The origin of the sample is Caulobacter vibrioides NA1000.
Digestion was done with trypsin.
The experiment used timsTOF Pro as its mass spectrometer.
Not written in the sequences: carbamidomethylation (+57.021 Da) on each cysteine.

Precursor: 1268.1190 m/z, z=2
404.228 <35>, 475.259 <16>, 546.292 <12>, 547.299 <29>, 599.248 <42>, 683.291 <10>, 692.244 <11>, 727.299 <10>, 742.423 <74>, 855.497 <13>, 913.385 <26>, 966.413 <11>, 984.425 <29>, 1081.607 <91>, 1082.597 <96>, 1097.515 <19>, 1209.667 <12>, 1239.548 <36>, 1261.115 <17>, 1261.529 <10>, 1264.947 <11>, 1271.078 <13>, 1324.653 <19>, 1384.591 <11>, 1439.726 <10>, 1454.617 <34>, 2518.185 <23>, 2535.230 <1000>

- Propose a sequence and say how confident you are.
  SNAYYGAWALNDGAPELPVAASAAR [0.99]

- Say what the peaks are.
  404.228	y4
475.259	y5 +A
546.292	y6 +A
742.423	y8 +PV
855.497	y9 +L
1081.607	y11 +PE
1209.667	y13 +GA
599.248	b5
727.299	b7 +GA
913.385	b8 +W
984.425	b9 +A
1097.515	b10 +L
1454.617	b14
966.413	b9-H2O
2535.230	prec

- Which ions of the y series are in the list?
  y4, y5, y6, y8, y9, y11 and y13.

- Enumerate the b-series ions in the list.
  b5, b7, b8, b9, b10 and b14.